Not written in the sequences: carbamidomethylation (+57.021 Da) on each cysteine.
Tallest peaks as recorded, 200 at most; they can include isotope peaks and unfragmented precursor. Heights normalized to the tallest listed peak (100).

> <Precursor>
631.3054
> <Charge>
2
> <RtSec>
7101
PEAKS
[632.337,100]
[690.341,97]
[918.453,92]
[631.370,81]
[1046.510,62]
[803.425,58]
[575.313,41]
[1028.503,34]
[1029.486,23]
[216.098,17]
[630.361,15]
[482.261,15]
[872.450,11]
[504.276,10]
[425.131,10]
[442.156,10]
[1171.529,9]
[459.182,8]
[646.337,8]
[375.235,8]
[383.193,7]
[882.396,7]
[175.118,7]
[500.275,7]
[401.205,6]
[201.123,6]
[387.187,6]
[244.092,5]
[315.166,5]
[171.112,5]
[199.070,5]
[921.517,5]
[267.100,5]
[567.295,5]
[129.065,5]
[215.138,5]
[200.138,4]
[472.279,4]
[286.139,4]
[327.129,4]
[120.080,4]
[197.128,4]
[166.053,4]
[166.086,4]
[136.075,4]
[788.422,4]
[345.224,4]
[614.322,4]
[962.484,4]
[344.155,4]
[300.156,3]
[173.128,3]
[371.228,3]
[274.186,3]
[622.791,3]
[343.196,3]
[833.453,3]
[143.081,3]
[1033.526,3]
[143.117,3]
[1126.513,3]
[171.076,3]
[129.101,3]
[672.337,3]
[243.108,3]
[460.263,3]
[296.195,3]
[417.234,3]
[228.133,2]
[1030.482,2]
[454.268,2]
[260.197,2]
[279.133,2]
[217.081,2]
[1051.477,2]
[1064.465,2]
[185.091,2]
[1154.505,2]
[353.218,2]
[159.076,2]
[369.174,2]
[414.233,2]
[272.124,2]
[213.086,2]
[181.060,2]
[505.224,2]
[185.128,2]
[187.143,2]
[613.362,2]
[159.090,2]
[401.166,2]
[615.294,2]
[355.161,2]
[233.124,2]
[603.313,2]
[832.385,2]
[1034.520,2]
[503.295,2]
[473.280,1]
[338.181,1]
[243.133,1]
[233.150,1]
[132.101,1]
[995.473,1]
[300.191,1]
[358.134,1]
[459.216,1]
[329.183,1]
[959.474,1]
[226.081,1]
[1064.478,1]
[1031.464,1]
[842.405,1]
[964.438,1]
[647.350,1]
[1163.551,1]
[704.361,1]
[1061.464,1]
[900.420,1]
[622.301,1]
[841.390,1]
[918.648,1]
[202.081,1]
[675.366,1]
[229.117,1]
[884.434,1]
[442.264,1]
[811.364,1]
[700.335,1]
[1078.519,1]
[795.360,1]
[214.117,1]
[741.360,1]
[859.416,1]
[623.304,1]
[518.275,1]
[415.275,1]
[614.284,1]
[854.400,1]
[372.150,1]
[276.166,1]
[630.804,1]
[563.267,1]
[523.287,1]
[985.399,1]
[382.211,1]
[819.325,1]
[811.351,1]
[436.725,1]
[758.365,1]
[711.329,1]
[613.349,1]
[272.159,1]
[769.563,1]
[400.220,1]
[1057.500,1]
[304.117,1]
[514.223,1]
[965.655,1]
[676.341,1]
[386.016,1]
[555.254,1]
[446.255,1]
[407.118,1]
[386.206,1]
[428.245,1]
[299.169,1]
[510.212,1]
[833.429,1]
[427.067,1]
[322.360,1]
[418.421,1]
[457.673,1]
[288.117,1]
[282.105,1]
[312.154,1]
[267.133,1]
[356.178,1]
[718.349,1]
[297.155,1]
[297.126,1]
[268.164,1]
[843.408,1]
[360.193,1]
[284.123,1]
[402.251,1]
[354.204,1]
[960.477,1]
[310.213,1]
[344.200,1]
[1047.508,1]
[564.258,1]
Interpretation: TNQDIDAETVR [0.99]
Chemical formula: C50H84N16O22
Precursor error: +1.3 ppm
Intensity explained: 50%
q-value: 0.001
Measured neutral mass: 1260.596 Da
Specificity: one end was not made by the enzyme
Fragment annotation: int. TV-CO = 173.128, y(1)+ = 175.118, b(2)-NH3+ = 199.070, int. TV = 201.123, b(2)+ = 216.098, int. DI = 229.117, int. NQ = 243.108, int. QD = 244.092, y(2)+ = 274.186, int. IDA = 300.156, b(3)-NH3+ = 327.129, b(3)+ = 344.155, int. NQD = 358.134, y(3)+ = 375.235, int. AETV = 401.205, b(4)-NH3+ = 442.156, b(4)+ = 459.182, y(4)+ = 504.276, y(5)+ = 575.313, p-H2O++ = 622.301, p-NH3++ = 622.791, y(6)-H2O+ = 672.337, y(6)+ = 690.341, y(7)+ = 803.425, y(8)+ = 918.453, y(9)-H2O+ = 1028.503, y(9)-NH3+ = 1029.486, y(9)-NH3+ isotope = 1030.482, y(9)+ = 1046.510, y(9)+ isotope = 1047.508

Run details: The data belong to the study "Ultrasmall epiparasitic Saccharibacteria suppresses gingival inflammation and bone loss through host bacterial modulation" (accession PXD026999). Derived from Schaalia odontolytica. Conditions of this sample: material: cell wall; medium: brain heart infusion (BHI) broth; time: 24 h growth; extract: mutanolysin-released cell wall proteins. Proteolytic enzyme: trypsin. MS instrument: Orbitrap Fusion.